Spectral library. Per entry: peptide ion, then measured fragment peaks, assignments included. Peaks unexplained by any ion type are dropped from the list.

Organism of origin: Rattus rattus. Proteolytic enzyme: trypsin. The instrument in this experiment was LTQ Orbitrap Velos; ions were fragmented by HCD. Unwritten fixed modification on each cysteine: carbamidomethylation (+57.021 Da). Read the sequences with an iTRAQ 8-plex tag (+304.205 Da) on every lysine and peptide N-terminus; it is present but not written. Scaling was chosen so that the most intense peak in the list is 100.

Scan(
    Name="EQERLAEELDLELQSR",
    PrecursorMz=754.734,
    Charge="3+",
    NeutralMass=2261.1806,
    mz=np.array([101.071, 102.055, 112.087, 158.092, 175.119, 201.087, 201.124, 215.139, 225.124, 229.118, 240.099, 241.082, 242.150, 243.134, 245.124, 258.108, 259.093, 262.151, 305.209, 340.150, 358.160, 373.182, 390.210, 406.257, 424.231, 434.252, 471.245, 486.266, 503.293, 516.292, 562.311, 580.813, 632.337, 645.333, 691.354, 701.877, 708.379, 745.421, 759.390, 786.423, 815.932, 830.428, 860.448, 880.456, 914.973, 943.515, 973.531, 1014.544, 1102.576, 1231.616, 1302.656, 1415.731, 1416.732]),
    intensity=np.array([13.4, 27.7, 15.6, 29.2, 58.1, 9.2, 12.7, 13.8, 11.8, 11.5, 7.7, 10.1, 11.8, 17.5, 13.6, 5.0, 6.1, 19.0, 7.2, 6.6, 14.8, 10.9, 14.6, 6.8, 20.4, 46.9, 6.1, 5.4, 56.2, 9.7, 25.3, 22.2, 18.9, 39.4, 13.3, 11.5, 9.4, 81.3, 100.0, 8.5, 9.8, 25.4, 28.3, 9.9, 6.8, 10.7, 17.4, 5.9, 14.2, 7.0, 11.5, 5.8, 5.8]),
    ion=["imm(Q)", "imm(E)", "imm(R-NH3)", "y1-NH3", "y1", "internal AE", "internal LD-CO", "internal EL-CO", "internal EL-H2O", "internal LD", "internal QE-H2O", "internal EE-H2O", "internal LQ", "internal EL", "y2-NH3", "internal QE", "internal EE", "y2", "whole tag", "internal ELD-H2O", "internal ELD", "y3-NH3", "y3", "a1", "b4(2+)", "b1", "internal ELDL", "y4-NH3", "y4", "b6(2+)", "b2", "b7(2+)", "y5", "b8(2+)", "b3", "b9(2+)", "y12(2+)", "y6", "b10(2+)", "y13(2+)", "b11(2+)", "b4-NH3", "y7", "b12(2+)", "y15(2+)", "b5-NH3", "y8", "b6-NH3", "y9", "y10", "y11", "y12", "y12 M+1"]
)
Reliability: 99%

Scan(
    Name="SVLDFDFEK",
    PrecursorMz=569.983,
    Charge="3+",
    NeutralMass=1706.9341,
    mz=np.array([102.055, 185.165, 201.124, 213.160, 229.118, 235.108, 249.123, 263.103, 277.118, 281.678, 305.209, 328.187, 364.245, 378.130, 392.240, 451.314, 463.314, 473.299, 491.211, 491.309, 562.346, 576.398, 580.357, 586.382, 604.393, 701.408, 719.421, 727.426, 824.440, 838.494, 842.453, 866.489, 963.502, 981.516, 1128.589]),
    intensity=np.array([4.7, 1.8, 2.9, 1.4, 15.5, 50.3, 12.6, 31.3, 8.3, 1.6, 10.7, 3.2, 2.2, 9.9, 49.9, 97.5, 16.8, 26.6, 3.6, 73.0, 22.2, 6.1, 51.7, 1.9, 36.6, 4.5, 100.0, 23.9, 1.6, 3.4, 10.9, 7.4, 4.1, 48.9, 1.7]),
    ion=["imm(E)", "internal VL-CO", "internal LD-CO", "internal VL", "internal LD", "internal DF-CO", "internal FE-CO", "internal DF", "internal FE", "y2-H2O(2+)", "whole tag", "internal VLD", "a1", "internal DFD", "b1", "y1", "a2", "b2-H2O", "internal LDFD", "b2", "y2-H2O", "a3", "y2", "b3-H2O", "b3", "b4-H2O", "b4", "y3", "y4-H2O", "a5", "y4", "b5", "b6-H2O", "b6", "b7"]
)
Reliability: 99%

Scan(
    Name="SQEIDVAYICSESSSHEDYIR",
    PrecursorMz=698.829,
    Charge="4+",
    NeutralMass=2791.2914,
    mz=np.array([133.043, 136.076, 175.119, 286.140, 305.209, 392.241, 520.297, 566.290, 621.350, 631.341, 646.282, 649.342, 655.286, 695.334, 726.298, 726.797, 735.302, 735.803, 762.435, 791.845, 792.346, 832.391, 873.375, 873.877, 877.453, 908.876, 909.385, 919.425, 959.509, 976.522, 1006.456, 1047.557, 1093.489]),
    intensity=np.array([8.6, 63.2, 23.2, 12.2, 12.4, 10.5, 26.6, 8.1, 7.1, 9.4, 8.6, 81.1, 11.3, 14.0, 15.6, 16.6, 39.7, 47.0, 31.2, 20.8, 25.0, 10.6, 21.7, 29.2, 100.0, 11.5, 19.0, 10.4, 7.0, 20.0, 12.0, 30.1, 17.4]),
    ion=["imm(C(cam))", "imm(Y)", "y1", "internal DVA", "whole tag", "b1", "b2", "y4", "a3", "b3-H2O", "y11-H2O(2+)", "b3", "y11(2+)", "y5", "y12-H2O(2+)", "y12-NH3(2+)", "y12(2+)", "y12(2+) M+1", "b4", "y13(2+)", "y13(2+) M+1", "y6", "y14(2+)", "y14(2+) M+1", "b5", "y15(2+)", "y15(2+) M+1", "y7", "b6-NH3", "b6", "y8", "b7", "y9"]
)
Reliability: 99%

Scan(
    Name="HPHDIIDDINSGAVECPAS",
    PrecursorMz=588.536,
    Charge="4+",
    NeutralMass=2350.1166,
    mz=np.array([102.055, 129.066, 133.043, 141.102, 145.061, 159.077, 169.098, 184.072, 201.124, 202.083, 216.099, 228.135, 229.119, 235.120, 241.094, 256.130, 259.105, 274.140, 290.081, 305.210, 329.128, 330.143, 338.695, 344.146, 350.147, 378.207, 389.150, 396.208, 414.274, 416.161, 416.549, 434.172, 442.270, 452.750, 463.229, 492.259, 509.295, 521.269, 545.204, 563.956, 564.289, 566.806, 576.317, 615.317, 624.320, 644.272, 676.382, 680.864, 691.342, 729.377, 737.884, 772.895, 781.399, 790.338, 791.416, 800.906, 801.403, 809.912, 836.425, 836.921, 845.430, 904.491, 959.487, 1017.582, 1247.630]),
    intensity=np.array([1.7, 3.3, 11.7, 3.4, 1.7, 6.5, 4.4, 5.3, 3.0, 3.7, 2.7, 2.5, 5.9, 2.4, 2.6, 42.6, 1.7, 20.0, 5.5, 2.4, 3.0, 1.8, 2.9, 2.3, 3.4, 1.8, 6.6, 23.7, 8.3, 9.5, 5.0, 6.8, 43.7, 26.2, 2.7, 1.9, 9.9, 2.4, 3.3, 2.9, 3.7, 13.8, 2.2, 3.8, 100.0, 3.6, 2.6, 12.9, 2.4, 1.8, 9.9, 2.0, 1.9, 2.0, 2.6, 6.2, 8.2, 6.0, 4.6, 7.7, 10.3, 2.4, 1.7, 1.9, 1.7]),
    ion=["imm(E)", "internal GA", "imm(C(cam))", "internal PA-CO", "internal SG", "y2-H2O", "internal PA", "internal NS-H2O", "internal DI-CO", "internal NS", "internal SGA", "internal IN", "internal DI", "internal PH", "internal NSG-H2O", "y3-H2O", "internal NSG", "y3", "internal EC", "whole tag", "internal CPA", "internal NSGA", "b3(2+)", "internal IDD", "internal PHD", "b7(3+)", "internal VEC", "b4(2+)", "a1", "y4-H2O", "b8(3+)", "y4", "b1", "b5(2+)", "internal PHDI", "b10(3+)", "b6(2+)", "b11(3+)", "y5-H2O", "b13(3+)", "b13(3+) M+1", "b7(2+)", "internal PHDII", "b8-H2O(2+)", "b8(2+)", "y6-H2O", "b3", "b9(2+)", "internal PHDIID", "b10-NH3(2+)", "b10(2+)", "b11-NH3(2+)", "b11(2+)", "y8", "b4", "b12-H2O(2+)", "b12-NH3(2+)", "b12(2+)", "b13-H2O(2+)", "b13-NH3(2+)", "b13(2+)", "b5", "b15(2+)", "b6", "b8"]
)
Reliability: 99%

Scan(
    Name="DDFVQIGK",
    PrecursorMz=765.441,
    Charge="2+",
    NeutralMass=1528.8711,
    mz=np.array([101.071, 219.148, 228.135, 235.108, 247.144, 263.102, 305.208, 362.170, 375.207, 420.236, 451.315, 508.336, 517.254, 535.263, 621.419, 654.336, 664.322, 682.331, 731.467, 732.453, 749.484, 753.405, 754.418, 763.392, 781.401, 881.462, 891.442, 909.458]),
    intensity=np.array([4.5, 1.8, 3.1, 2.1, 1.7, 3.3, 6.1, 2.1, 1.8, 48.0, 8.1, 14.9, 5.1, 100.0, 5.7, 18.6, 1.7, 52.5, 1.5, 2.2, 2.0, 10.9, 2.5, 2.2, 23.2, 4.7, 2.0, 18.6]),
    ion=["imm(Q)", "internal FV-CO", "internal VQ", "internal DF-CO", "internal FV", "internal DF", "whole tag", "internal DFV", "internal FVQ", "b1", "y1", "y2", "b2-H2O", "b2", "y3", "a3", "b3-H2O", "b3", "y4-H2O", "y4-NH3", "y4", "a4", "a4 M+1", "b4-H2O", "b4", "a5", "b5-H2O", "b5"]
)
Reliability: 99%